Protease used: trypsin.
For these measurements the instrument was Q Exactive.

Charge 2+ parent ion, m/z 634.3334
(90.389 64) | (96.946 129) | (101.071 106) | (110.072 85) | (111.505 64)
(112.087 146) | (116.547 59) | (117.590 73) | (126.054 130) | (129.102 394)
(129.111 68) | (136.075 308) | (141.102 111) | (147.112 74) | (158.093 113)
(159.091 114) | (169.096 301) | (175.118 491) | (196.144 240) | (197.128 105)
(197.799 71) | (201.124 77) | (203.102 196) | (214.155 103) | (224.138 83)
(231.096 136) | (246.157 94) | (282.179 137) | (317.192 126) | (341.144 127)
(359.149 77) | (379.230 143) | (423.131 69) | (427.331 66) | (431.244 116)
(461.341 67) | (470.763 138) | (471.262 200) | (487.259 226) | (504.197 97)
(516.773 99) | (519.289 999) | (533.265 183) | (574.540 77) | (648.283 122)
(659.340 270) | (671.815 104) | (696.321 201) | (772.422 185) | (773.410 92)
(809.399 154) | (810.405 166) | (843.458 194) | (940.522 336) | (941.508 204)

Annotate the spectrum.
y1+ +R 175.12; y2+ +A 246.16; y5+ +PSG 487.26; y7+ +TA 659.34; y8+ +I 772.42; y9+ +A 843.46; y10+ +P 940.52; y10++ 470.76; y11++ +P 519.29; b2+ +TE 231.10; y1-NH3+ 158.09; a2+ 203.10; int. PAI 282.18; int. PPAI 379.23; Imm-R-NH3 112.09

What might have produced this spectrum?
TEPPAITAPSGAR
ID confidence: high

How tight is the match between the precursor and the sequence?
The deviation from the calculated m/z of 634.3357 is -3.6 ppm.